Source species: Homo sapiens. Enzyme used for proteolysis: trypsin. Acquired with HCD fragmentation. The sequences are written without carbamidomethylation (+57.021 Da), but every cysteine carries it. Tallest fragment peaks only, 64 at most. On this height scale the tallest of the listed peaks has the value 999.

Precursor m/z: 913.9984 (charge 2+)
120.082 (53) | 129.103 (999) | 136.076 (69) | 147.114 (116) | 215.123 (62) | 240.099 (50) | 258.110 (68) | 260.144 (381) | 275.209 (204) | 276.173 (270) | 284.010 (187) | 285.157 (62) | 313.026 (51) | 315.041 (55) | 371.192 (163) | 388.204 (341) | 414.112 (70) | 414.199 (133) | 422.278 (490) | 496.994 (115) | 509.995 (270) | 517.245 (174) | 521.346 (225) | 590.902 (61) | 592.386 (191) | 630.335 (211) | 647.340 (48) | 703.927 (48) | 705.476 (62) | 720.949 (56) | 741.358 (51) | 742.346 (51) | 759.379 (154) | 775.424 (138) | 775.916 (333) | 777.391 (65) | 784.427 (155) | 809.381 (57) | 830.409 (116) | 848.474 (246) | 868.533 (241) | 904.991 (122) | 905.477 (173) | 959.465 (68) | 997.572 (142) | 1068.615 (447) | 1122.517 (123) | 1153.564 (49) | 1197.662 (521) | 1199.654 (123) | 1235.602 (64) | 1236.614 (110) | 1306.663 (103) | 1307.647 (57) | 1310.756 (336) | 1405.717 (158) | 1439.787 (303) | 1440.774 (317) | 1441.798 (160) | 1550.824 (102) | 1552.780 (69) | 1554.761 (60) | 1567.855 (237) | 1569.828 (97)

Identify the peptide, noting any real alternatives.
#1 MKQELEAEYLAVFKK (99%)

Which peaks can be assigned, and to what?
m/z 147.114: y1 +K
m/z 275.209: y2 +K
m/z 422.278: y3 +F
m/z 521.346: y4 +V
m/z 592.386: y5 +A
m/z 705.476: y6 +L
m/z 868.533: y7 +Y
m/z 997.572: y8 +E
m/z 1068.615: y9 +A
m/z 1197.662: y10 +E
m/z 1310.756: y11 +L
m/z 1439.787: y12 +E
m/z 1567.855: y13 +Q
m/z 784.427: y13(2+)
m/z 848.474: y14(2+) +K
m/z 260.144: b2 +MK
m/z 388.204: b3 +Q
m/z 517.245: b4 +E
m/z 630.335: b5 +L
m/z 759.379: b6 +E
m/z 830.409: b7 +A
m/z 959.465: b8 +E
m/z 1122.517: b9 +Y
m/z 1235.602: b10 +L
m/z 1306.663: b11 +A
m/z 1405.717: b12 +V
m/z 1552.780: b13 +F
m/z 129.103: y1-H2O
m/z 1550.824: y13-NH3
m/z 775.424: y13-H2O(2+)
m/z 775.916: y13-NH3(2+)
m/z 741.358: b6-H2O
m/z 742.346: b6-NH3
m/z 904.991: precursor-H2O(2+)
m/z 905.477: precursor-NH3(2+)
m/z 240.099: int. QE-H2O
m/z 258.110: int. QE
m/z 276.173: int. FK
m/z 371.192: int. QEL
m/z 120.082: imm F
m/z 136.076: imm Y

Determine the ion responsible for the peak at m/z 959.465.
The signal at m/z 959.465 corresponds to b8, namely the first 8 residues (MKQELEAE), charge 1+.

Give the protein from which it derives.
Sorting nexin-5 (SNX5, Q9Y5X3), residues 124 to 138.